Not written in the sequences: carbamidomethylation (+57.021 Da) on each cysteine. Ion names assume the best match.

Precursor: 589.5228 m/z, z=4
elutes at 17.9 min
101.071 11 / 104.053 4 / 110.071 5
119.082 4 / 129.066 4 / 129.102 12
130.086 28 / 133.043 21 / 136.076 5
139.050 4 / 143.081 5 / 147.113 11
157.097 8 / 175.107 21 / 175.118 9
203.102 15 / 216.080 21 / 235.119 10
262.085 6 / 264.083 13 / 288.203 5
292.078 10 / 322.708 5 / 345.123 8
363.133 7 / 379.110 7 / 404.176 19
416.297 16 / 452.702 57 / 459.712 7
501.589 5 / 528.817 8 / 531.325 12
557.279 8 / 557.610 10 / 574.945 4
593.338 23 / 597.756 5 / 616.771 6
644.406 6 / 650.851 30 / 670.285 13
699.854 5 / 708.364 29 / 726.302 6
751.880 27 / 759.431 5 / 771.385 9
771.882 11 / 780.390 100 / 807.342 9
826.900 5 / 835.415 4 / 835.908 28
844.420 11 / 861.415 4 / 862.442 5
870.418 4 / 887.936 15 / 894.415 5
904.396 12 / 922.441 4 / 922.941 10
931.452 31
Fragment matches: 175.118 is y1 +R | 288.203 is y2 +I | 528.817 is y8 2+ | 593.338 is y9 2+ +E | 650.851 is y10 2+ +D | 708.364 is y11 2+ +D | 751.880 is y12 2+ +S | 501.589 is y12 3+ | 780.390 is y13 2+ +G | 844.420 is y14 2+ +Q | 887.936 is y15 2+ +S | 931.452 is y16 2+ +S | 203.102 is b2 +TT | 363.133 is b3 +C | 699.854 is y11-NH3 2+ | 771.385 is y13-H2O 2+ | 771.882 is y13-NH3 2+ | 835.415 is y14-H2O 2+ | 835.908 is y14-NH3 2+ | 922.441 is y16-H2O 2+ | 922.941 is y16-NH3 2+ | 345.123 is b3-H2O | 175.107 is a2 | 262.085 is int(TC) | 264.083 is int(CM-CO) | 292.078 is int(CM) | 379.110 is int(CMS) | 101.071 is imm(Q) | 104.053 is imm(M) | 133.043 is imm(C(cam))
Best match: TTCMSSQGSDDEQIKRENIR, confident, 99%
Elemental formula: C91H155N31O38S2
Monoisotopic mass: 2354.0591 Da
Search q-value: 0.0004
Protein: Septin-10 (SEPTIN10, Q9P0V9)
Location: 20-39
Protein's organism: Homo sapiens
Neutral mass: 2354.062 Da

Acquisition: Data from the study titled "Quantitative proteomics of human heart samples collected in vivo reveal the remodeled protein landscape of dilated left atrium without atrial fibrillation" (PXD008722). Origin (species): Homo sapiens. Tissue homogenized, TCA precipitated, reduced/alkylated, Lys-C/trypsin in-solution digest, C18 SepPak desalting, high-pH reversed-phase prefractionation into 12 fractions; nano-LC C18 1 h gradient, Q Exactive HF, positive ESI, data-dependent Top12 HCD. Sample conditions: material: right atrium biopsy; clinical group: mitral valve regurgitation; fraction: 11. Proteins were cut into peptides with trypsin. Fragment ions were generated by HCD.